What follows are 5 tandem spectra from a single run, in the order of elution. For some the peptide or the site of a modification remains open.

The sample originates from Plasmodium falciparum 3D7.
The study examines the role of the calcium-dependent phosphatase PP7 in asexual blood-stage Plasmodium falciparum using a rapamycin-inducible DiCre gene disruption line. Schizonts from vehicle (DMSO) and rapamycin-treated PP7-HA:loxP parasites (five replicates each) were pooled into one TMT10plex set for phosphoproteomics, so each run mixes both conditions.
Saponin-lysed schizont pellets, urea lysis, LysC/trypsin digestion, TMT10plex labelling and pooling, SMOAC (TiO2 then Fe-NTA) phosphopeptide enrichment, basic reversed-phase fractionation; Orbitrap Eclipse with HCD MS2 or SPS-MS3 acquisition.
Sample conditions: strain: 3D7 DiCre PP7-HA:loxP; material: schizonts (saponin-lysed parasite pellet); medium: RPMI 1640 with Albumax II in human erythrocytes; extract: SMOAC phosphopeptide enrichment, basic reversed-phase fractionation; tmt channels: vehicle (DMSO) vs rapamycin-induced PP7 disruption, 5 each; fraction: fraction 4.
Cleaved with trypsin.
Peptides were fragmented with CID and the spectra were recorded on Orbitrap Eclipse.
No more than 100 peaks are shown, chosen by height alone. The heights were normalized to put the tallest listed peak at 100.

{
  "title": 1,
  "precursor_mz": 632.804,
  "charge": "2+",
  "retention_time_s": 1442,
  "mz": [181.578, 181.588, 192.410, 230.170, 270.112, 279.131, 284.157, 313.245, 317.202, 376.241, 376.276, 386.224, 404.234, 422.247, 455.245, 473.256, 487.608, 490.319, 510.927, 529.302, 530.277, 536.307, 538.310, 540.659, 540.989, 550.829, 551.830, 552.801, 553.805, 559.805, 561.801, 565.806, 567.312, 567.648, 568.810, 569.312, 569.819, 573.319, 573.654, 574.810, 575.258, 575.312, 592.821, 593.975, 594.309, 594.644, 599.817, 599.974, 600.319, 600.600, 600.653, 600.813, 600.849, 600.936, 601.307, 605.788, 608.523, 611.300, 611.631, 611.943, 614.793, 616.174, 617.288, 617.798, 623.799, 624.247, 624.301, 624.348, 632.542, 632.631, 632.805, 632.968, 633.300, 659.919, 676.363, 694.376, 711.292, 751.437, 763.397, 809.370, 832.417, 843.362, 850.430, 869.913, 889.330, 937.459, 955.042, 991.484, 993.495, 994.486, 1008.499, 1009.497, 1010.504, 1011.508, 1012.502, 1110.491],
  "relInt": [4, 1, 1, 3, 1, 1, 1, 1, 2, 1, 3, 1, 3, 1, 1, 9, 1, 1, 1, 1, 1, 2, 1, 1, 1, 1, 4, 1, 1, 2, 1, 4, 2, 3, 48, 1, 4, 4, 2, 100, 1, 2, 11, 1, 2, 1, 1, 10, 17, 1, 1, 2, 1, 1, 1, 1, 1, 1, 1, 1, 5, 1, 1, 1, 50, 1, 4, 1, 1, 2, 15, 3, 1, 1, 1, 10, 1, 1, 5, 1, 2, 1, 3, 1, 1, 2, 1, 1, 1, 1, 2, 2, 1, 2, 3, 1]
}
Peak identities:
y1 +K[TMT6plex]	376.276
y2 +C[Carbamidomethyl]	536.307
y4 +GT	694.376
b1 +[TMT6plex]-S	317.202
b2 +S	404.234
b6	889.330
y4-H2O	676.363
y5-H3PO4	763.397
y5-H2O	843.362
y6-H3PO4	850.430
b2-H2O	386.224
b3-H3PO4	473.256
b4-H3PO4	530.277
b5-H2O	711.292
a2	376.241
precursor-H2O^2	623.799
precursor^2	632.805
whole tag	230.170
precursor-H2O^2 iso1	624.301
precursor^2 iso1	633.300
Candidate: [TMT6plex]-SSS[Phospho]GTC[Carbamidomethyl]K[TMT6plex]
Estimated confidence: near certain, 98%
Mods: a TMT 6/10/11-plex tag on the N-terminus, phosphorylation on S3, carbamidomethylation on C6 and a TMT 6/10/11-plex tag on K7
Calculated mass: 1263.5936 Da
Order not shown by the fragments: G4-T5

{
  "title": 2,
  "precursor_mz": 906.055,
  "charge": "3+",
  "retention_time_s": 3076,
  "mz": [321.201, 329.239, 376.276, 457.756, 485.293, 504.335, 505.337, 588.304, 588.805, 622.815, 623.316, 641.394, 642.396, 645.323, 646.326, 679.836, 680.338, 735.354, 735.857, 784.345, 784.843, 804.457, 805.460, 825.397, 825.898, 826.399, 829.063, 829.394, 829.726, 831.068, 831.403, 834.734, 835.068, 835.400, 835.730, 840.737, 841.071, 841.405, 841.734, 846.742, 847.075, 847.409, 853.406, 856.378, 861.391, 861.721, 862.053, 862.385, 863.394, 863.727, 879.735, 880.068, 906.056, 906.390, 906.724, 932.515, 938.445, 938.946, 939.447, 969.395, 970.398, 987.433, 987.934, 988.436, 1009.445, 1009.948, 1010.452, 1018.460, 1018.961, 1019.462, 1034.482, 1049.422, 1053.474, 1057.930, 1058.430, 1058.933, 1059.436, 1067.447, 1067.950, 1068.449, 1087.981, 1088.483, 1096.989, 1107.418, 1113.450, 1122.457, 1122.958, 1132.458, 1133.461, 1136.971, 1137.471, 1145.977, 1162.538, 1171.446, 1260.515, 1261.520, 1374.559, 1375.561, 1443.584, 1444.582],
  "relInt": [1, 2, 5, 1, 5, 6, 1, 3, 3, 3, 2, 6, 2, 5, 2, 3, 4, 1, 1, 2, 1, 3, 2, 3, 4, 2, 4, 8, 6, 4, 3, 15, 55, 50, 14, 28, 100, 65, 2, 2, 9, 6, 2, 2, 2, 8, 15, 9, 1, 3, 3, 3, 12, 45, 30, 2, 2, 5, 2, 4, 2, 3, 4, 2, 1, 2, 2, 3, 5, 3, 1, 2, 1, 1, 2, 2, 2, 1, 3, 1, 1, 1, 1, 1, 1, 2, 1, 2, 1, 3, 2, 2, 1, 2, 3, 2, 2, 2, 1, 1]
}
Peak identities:
y1 +K[TMT6plex]	376.276
y2 +Q	504.335
y3 +H	641.394
y3^2	321.201
y4 +Y	804.457
y5 +Q	932.515
y7^2 +NE	588.304
y13^2	987.433
y14^2 +C[Carbamidomethyl]	1067.447
b1 +[TMT6plex]-V	329.239
b6	969.395
b7 +Y	1132.458
b8 +Q	1260.515
b9 +N	1374.559
y8-H3PO4^2	622.815
y9-H3PO4^2	679.836
y10-NH3^2	784.345
y11-H3PO4^2	825.397
y13-H3PO4^2	938.445
y14-H3PO4^2	1018.460
b3-H3PO4	485.293
b4-H3PO4	645.323
b7-H3PO4	1034.482
b8-H3PO4	1162.538
b10-H3PO4	1443.584
b15-H3PO4^2	1057.930
precursor^3	906.056
y2 iso1	505.337
y7^2 iso1	588.805
y8-H3PO4^2 iso1	623.316
y3 iso1	642.396
b4-H3PO4 iso1	646.326
y9-H3PO4^2 iso1	680.338
y10-NH3^2 iso1	784.843
y4 iso1	805.460
y11-H3PO4^2 iso1	825.898
y11-H3PO4^2 iso2	826.399
y13-H3PO4^2 iso1	938.946
y13-H3PO4^2 iso2	939.447
b6 iso1	970.398
y13^2 iso1	987.934
y13^2 iso2	988.436
y14-H3PO4^2 iso1	1018.961
y14-H3PO4^2 iso2	1019.462
b15-H3PO4^2 iso1	1058.430
b15-H3PO4^2 iso2	1058.933
b15-H3PO4^2 iso3	1059.436
b7 iso1	1133.461
b8 iso1	1261.520
b9 iso1	1375.561
b10-H3PO4 iso1	1444.582
Candidate: [TMT6plex]-VSS[Phospho]C[Carbamidomethyl]PEYQNS[Phospho]NEQYHQK[TMT6plex]
Estimated confidence: likely, 65%
Competing matches: [TMT6plex]-VS[Phospho]SC[Carbamidomethyl]PEYQNS[Phospho]NEQYHQK[TMT6plex] (long shot, 35%)

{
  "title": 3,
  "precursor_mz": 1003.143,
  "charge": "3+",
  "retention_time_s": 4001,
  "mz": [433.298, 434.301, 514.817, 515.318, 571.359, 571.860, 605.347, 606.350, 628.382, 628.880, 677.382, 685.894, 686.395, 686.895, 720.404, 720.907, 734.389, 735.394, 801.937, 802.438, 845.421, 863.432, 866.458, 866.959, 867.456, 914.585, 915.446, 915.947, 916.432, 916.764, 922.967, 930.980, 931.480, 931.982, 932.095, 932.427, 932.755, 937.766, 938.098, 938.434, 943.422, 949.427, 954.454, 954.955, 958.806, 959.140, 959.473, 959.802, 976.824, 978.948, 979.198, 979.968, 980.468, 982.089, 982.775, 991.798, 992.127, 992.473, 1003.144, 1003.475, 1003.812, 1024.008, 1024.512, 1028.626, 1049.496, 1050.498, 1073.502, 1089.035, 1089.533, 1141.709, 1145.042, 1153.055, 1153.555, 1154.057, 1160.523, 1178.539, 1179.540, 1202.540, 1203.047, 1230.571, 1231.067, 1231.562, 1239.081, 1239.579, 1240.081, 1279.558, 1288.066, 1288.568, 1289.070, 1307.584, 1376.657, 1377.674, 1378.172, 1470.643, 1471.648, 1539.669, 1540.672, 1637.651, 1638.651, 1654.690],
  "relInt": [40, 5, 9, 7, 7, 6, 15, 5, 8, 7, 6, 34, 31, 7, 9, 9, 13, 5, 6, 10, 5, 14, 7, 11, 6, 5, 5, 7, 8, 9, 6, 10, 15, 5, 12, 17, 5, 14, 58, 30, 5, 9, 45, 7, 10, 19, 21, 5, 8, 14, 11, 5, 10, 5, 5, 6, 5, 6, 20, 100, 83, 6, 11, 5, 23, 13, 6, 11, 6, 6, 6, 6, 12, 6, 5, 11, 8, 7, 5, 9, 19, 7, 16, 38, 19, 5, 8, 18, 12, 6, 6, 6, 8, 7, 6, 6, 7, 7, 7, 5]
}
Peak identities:
y2 +GK[TMT6plex]	433.298
y4 +GD	605.347
y5 +E	734.389
y6 +E	863.432
y8 +GE	1049.496
y9 +E	1178.539
y10 +E	1307.584
y11 +Y	1470.643
y12 +S[Phospho]	1637.651
b4	914.585
b5 +N	1028.626
b5^2	514.817
b6 +I	1141.709
b6^2	571.359
b7^2 +N	628.382
b8^2 +D	685.894
b11^2 +S[Phospho]YE	915.446
b12^2 +E	979.968
b18^2	1288.066
y6-H2O	845.421
y9-H2O	1160.523
y12-H3PO4	1539.669
y13-H3PO4	1654.690
b8-NH3^2	677.382
b9-H3PO4^2	720.404
b10-H3PO4^2	801.937
b11-H3PO4^2	866.458
b12-H3PO4^2	930.980
b14-H3PO4^2	1024.008
b16-H3PO4^2	1153.055
b18-H3PO4^2	1239.081
b18-NH3^2	1279.558
precursor^3	1003.144
y2 iso1	434.301
b5^2 iso1	515.318
b6^2 iso1	571.860
y4 iso1	606.350
b7^2 iso1	628.880
b8^2 iso1	686.395
b8^2 iso2	686.895
b9-H3PO4^2 iso1	720.907
y5 iso1	735.394
b10-H3PO4^2 iso1	802.438
b11-H3PO4^2 iso1	866.959
b11-H3PO4^2 iso2	867.456
b11^2 iso1	915.947
b12-H3PO4^2 iso1	931.480
b12-H3PO4^2 iso2	931.982
b12^2 iso1	980.468
b14-H3PO4^2 iso1	1024.512
y8 iso1	1050.498
b16-H3PO4^2 iso1	1153.555
b16-H3PO4^2 iso2	1154.057
y9 iso1	1179.540
b18-H3PO4^2 iso1	1239.579
b18-H3PO4^2 iso2	1240.081
b18^2 iso1	1288.568
b18^2 iso2	1289.070
y11 iso1	1471.648
y12-H3PO4 iso1	1540.672
y12 iso1	1638.651
Candidate: [TMT6plex]-K[TMT6plex]NNVNINDS[Phospho]YEEGEEEGDGK[TMT6plex]
Estimated confidence: near certain, 99%
Mods: a TMT 6/10/11-plex tag on the N-terminus, a TMT 6/10/11-plex tag on K1, phosphorylation on S9 and a TMT 6/10/11-plex tag on K20
Calculated mass: 3006.4064 Da
Order not shown by the fragments: K1-V4, G13-E14, G17-D18, G19-K20

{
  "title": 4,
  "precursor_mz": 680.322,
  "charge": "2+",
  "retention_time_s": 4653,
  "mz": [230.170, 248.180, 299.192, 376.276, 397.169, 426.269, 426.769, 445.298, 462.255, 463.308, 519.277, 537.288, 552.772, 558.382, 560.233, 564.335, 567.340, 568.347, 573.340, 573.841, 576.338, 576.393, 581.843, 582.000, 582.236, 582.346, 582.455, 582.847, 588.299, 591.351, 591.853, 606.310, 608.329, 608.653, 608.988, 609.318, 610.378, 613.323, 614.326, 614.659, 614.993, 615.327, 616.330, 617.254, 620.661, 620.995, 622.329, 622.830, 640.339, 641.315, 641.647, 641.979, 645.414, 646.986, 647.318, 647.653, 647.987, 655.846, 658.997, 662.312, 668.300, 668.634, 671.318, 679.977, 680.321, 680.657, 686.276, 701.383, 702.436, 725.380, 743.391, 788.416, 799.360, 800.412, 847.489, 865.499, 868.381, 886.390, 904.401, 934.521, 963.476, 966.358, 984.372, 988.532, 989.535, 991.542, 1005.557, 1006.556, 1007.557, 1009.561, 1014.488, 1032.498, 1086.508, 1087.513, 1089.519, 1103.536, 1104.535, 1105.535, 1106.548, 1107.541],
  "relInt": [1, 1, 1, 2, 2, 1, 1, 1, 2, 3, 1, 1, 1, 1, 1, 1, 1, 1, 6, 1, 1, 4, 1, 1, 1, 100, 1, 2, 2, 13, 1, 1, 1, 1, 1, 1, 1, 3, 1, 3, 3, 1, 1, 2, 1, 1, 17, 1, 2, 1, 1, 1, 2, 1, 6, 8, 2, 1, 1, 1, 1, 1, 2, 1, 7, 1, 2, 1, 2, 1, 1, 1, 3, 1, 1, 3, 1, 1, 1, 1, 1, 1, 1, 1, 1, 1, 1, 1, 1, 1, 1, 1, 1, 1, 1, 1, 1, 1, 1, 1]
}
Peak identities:
y1 +K[TMT6plex]	376.276
y2 +S	463.308
y3 +L	576.393
y4 +S[Phospho]	743.391
y5 +G	800.412
y6 +Y	963.476
b1 +[TMT6plex]-S[Phospho]	397.169
b2 +Y	560.233
b3 +G	617.254
b6 +S[Phospho]LS	984.372
y2-H2O	445.298
y3-H2O	558.382
y4-H3PO4	645.414
y4-H2O	725.380
y5-H3PO4	702.436
y6-H3PO4	865.499
b2-H3PO4	462.255
b3-H3PO4	519.277
b4-H3PO4	686.276
b5-H3PO4	799.360
b6-H3PO4	886.390
b6-H2O	966.358
precursor-H2O^2	671.318
precursor^2	680.321
whole tag	230.170
Candidate: [TMT6plex]-S[Phospho]YGS[Phospho]LSK[TMT6plex]
Estimated confidence: near certain, 99%
Mods: a TMT 6/10/11-plex tag on the N-terminus, phosphorylation on S1, phosphorylation on S4 and a TMT 6/10/11-plex tag on K7
Calculated mass: 1358.6290 Da
Order not shown by the fragments: none

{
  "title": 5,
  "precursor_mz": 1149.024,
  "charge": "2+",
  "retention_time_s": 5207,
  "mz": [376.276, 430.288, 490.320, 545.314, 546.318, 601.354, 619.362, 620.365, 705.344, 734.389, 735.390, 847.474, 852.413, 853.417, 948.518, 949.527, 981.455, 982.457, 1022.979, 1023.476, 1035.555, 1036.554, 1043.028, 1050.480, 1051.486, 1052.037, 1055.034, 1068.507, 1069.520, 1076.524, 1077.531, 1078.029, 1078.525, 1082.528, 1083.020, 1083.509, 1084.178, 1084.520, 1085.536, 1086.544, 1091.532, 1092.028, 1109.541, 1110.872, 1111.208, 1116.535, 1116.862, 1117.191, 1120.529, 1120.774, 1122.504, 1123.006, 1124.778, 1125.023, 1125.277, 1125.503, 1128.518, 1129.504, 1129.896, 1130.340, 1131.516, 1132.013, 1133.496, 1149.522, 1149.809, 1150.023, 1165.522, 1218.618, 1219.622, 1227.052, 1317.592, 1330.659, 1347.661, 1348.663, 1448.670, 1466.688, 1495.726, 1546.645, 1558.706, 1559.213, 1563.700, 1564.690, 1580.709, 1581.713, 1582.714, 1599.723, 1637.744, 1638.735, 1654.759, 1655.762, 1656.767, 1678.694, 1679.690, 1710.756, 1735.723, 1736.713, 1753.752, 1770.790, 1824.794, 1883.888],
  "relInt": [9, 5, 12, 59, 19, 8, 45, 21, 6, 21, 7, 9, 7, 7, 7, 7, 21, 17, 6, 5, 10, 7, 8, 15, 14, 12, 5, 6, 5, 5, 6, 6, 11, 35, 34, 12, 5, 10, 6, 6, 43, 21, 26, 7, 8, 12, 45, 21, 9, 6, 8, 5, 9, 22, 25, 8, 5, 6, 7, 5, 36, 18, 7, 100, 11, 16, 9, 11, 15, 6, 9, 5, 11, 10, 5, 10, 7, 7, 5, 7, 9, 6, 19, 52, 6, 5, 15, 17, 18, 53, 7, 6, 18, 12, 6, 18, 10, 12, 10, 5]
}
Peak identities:
y1 +K[TMT6plex]	376.276
y2 +N	490.320
y3 +E	619.362
y4 +D	734.389
y5 +I	847.474
y6 +T	948.518
y7 +S	1035.555
b2 +[TMT6plex]-SI	430.288
b3 +D	545.314
b4 +C[Carbamidomethyl]	705.344
b5 +F	852.413
b6 +E	981.455
b12	1678.694
y3-H2O	601.354
y9-H3PO4	1218.618
y10-H3PO4	1347.661
y12-H3PO4	1654.759
y12-NH3	1735.723
b7-H3PO4	1050.480
b11-NH3	1546.645
b12-H3PO4	1580.709
b3 iso1	546.318
y3 iso1	620.365
y4 iso1	735.390
b5 iso1	853.417
y6 iso1	949.527
b6 iso1	982.457
y7 iso1	1036.554
b7-H3PO4 iso1	1051.486
y9-H3PO4 iso1	1219.622
y10-H3PO4 iso1	1348.663
Candidate: [TMT6plex]-SIDC[Carbamidomethyl]FES[Phospho]NSTIDENK[TMT6plex]
Estimated confidence: near certain, 98%
Mods: a TMT 6/10/11-plex tag on the N-terminus, carbamidomethylation on C4, phosphorylation on S7 and a TMT 6/10/11-plex tag on K15
Calculated mass: 2296.0336 Da
Order not shown by the fragments: S1-I2, S7-N8